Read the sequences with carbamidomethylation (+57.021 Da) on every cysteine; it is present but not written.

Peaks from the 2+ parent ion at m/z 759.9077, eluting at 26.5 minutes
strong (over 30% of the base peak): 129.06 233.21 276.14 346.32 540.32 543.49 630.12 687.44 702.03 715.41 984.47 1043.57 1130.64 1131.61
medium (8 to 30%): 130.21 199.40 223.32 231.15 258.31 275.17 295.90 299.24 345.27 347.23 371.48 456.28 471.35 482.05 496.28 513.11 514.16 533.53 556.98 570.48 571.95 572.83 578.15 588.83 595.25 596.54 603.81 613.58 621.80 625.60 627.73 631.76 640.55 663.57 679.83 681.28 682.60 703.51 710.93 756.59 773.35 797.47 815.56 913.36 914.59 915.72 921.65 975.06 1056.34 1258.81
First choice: LFKSEVQFGHAGAK - very strong
Modifications: none
Calculated mass: 1517.7991 Da
Error: +1.2 ppm
Bond coverage: 9 of 13
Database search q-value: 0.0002
Measured neutral mass: 1517.801 Da
Order taken from the database: V6-Q7, G9-H10, G12-K14
Fragment assignments: 233.21: a2, 275.17: y3, 346.32: y4, 540.32: y6, 630.12: y12^2, 687.44: y7, 703.51: y13^2, 815.56: y8 or b7-17, 914.59: y9, 1043.57: y10, 1130.64: y11, 1131.61: y11 M+1, 1258.81: y12

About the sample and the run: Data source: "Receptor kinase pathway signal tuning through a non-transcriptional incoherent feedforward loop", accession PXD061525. In terms of species, the sample is from Arabidopsis thaliana. The sample: treatment: mock; material: seedlings; time: 2 h treatment; extract: anti-GFP immunoprecipitate, MAKR5 gel band 60-100 kDa. The proteins had been digested by trypsin. For these measurements the instrument was Orbitrap Fusion. MS2 resolution: low (0.5 m/z tolerance).